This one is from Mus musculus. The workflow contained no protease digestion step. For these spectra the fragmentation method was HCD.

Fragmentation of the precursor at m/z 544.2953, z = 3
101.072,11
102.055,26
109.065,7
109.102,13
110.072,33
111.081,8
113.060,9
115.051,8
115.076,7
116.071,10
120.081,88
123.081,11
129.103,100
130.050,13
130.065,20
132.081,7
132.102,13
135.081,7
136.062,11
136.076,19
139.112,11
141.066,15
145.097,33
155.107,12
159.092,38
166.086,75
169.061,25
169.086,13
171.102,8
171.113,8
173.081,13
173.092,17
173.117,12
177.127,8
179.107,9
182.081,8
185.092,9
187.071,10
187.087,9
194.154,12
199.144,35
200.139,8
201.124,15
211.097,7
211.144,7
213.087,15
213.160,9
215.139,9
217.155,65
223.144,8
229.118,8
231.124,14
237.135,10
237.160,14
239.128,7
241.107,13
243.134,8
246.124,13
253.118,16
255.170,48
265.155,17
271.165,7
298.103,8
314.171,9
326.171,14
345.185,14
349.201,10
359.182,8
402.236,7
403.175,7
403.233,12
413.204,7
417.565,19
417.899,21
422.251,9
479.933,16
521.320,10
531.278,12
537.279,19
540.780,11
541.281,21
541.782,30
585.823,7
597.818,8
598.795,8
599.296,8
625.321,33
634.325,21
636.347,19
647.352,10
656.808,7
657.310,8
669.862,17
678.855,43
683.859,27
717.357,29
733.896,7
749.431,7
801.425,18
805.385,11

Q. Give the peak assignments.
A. [(102.055, "immonium E"), (110.072, "immonium H"), (120.081, "immonium F"), (145.097, "a2"), (159.092, "immonium W"), (166.086, "y1"), (173.092, "b2"), (265.155, "y2"), (359.182, "b6^2"), (402.236, "b4"), (422.251, "internal GKHV"), (531.278, "b5"), (625.321, "b11-18^2"), (634.325, "b11^2"), (683.859, "b12^2"), (717.357, "b6"), (801.425, "y7")]

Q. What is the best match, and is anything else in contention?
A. {"TAKTEWLDGKHVVF": "99%"}